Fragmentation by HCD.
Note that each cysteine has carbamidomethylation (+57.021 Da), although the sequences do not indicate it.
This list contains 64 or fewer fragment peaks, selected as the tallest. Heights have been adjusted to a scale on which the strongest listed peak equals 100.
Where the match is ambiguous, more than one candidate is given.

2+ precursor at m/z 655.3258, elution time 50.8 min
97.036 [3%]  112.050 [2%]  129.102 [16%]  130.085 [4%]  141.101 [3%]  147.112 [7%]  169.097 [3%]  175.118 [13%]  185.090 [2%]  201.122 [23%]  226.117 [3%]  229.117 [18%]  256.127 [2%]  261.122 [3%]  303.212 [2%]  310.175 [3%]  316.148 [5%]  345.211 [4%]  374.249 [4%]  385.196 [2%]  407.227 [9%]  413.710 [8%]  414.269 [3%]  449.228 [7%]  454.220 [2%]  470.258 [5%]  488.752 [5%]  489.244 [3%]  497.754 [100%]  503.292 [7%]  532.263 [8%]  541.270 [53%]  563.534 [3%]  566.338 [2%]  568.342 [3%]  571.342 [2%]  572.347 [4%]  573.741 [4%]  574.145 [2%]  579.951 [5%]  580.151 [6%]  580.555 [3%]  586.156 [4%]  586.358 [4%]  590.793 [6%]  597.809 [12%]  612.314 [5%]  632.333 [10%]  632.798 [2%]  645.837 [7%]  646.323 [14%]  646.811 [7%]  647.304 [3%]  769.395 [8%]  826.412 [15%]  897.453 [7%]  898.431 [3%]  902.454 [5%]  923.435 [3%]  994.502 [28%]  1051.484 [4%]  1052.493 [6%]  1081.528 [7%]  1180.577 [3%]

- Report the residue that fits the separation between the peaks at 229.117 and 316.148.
  Here the gap is 87.031, a match for serine (S) with its residue mass of 87.032.

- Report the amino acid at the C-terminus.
  R, arginine.

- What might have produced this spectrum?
  - DLSPAGHEEAKR [firm, 99%]

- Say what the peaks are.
  internal-PA-CO: 141.101
internal-PA: 169.097
y1: 175.118
internal-SP: 185.090
a2: 201.122
internal-PAG: 226.117
b2: 229.117
internal-SPA: 256.127
y2: 303.212
b3: 316.148
y3: 374.249
y6++: 385.196
y7++: 413.710
y8++: 449.228
y9-H2O++: 488.752
y9-NH3++: 489.244
y9++: 497.754
y4: 503.292
y10-H2O++: 532.263
y10++: 541.270
y11++: 597.809
y5: 632.333
p-H2O++: 646.323
p-NH3++: 646.811
y6: 769.395
y7: 826.412
y8: 897.453
y9: 994.502
y10: 1081.528

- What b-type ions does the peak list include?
  b2 and b3.

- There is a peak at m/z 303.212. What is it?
  The signal at m/z 303.212 corresponds to y2, namely the last 2 residues (KR), charge 1+.

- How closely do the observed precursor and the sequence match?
  A theoretical m/z of 655.3284 puts the error at -4.0 ppm.